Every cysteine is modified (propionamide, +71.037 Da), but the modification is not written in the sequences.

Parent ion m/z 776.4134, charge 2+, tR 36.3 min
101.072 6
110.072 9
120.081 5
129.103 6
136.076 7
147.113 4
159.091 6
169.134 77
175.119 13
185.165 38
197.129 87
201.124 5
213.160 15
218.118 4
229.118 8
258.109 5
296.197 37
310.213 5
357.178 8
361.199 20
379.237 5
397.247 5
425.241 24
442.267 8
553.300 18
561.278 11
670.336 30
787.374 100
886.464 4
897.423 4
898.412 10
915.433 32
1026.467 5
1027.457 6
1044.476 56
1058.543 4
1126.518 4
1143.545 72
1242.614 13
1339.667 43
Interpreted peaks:
Imm-Q	101.072
Imm-W	159.091
int PV-CO	169.134
y1	175.119
a2	185.165
int PV	197.129
int VE-CO	201.124
b2	213.160
int VE	229.118
int EQ	258.109
int PVV	296.197
b3	310.213
int VEQ	357.178
y2	361.199
int PVVE	425.241
int PVVEQ	553.300
y4	561.278
y11^2	670.336
y6	787.374
y7-H2O	897.423
y7-NH3	898.412
y7	915.433
y8-H2O	1026.467
y8-NH3	1027.457
y8	1044.476
y9-NH3	1126.518
y9	1143.545
y10	1242.614
y11	1339.667
Assignment: VIPVVEQPEAEWR (99%)
Molecular formula: C71H110N18O21 | Theoretical neutral mass: 1550.8093 Da | Precursor error: +1.9 ppm | Intensity explained: 93% | Cleavages seen: 9 of 12 | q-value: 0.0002 | Measured neutral mass: 1550.812 Da | Order not shown by the fragments: V1-I2, P8-E9, A10-E11

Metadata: Enzyme: trypsin. Acquired on Q Exactive.